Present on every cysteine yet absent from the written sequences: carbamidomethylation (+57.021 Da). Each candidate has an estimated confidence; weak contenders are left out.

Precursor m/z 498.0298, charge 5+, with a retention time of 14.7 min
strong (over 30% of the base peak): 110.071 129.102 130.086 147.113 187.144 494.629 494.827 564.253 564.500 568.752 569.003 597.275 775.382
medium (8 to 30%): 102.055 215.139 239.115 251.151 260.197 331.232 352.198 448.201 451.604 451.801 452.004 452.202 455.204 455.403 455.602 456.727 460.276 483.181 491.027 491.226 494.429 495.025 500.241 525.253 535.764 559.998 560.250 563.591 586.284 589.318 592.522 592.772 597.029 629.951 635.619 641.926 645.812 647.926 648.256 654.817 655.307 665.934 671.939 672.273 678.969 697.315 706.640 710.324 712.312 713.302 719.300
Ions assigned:
147.113: y1
260.197: y2
331.232: y3
460.276: y4
589.318: y5
775.382: y7
456.727: y8(2+)
500.241: y9(2+)
535.764: y10(2+)
586.284: y11(2+)
654.817: y12(2+)
525.253: y14(3+)
563.591: y15(3+)
597.275: y16(3+)
635.619: y17(3+)
712.312: y19(3+)
455.204: y20(5+)
215.139: b2
352.198: b3
697.315: b6
719.300: b19(3+)
129.102: y1-H2O
130.086: y1-NH3
645.812: y12-H2O(2+)
710.324: y13-NH3(2+)
187.144: a2
494.429: p-H2O(5+)
494.629: p-NH3(5+)
239.115: int HT
251.151: int LH
483.181: int HTED
102.055: imm. E
110.071: imm. H
455.403: y20(5+)+i
455.602: y20(5+)+2i
494.827: p-NH3(5+)+i
495.025: p-NH3(5+)+2i
655.307: y12(2+)+i
Putative peptide: TLHTEDTDHQHTASHGEEEALK
Certainty: very strong, 99%
Elemental formula: C102H156N32O41; Theoretical neutral mass: 2485.1106 Da; Precursor mass error: +0.8 ppm; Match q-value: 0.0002; Observed mass: 2485.113 Da; Order taken from the database: T1-L2, T4-E5, H9-Q10, G16-E17

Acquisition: Sample conditions: run type: standard; material: synthetic tryptic peptide pool. Fragmentation by HCD; spectra measured on Orbitrap Fusion ETD. Origin: chemical peptide synthesis.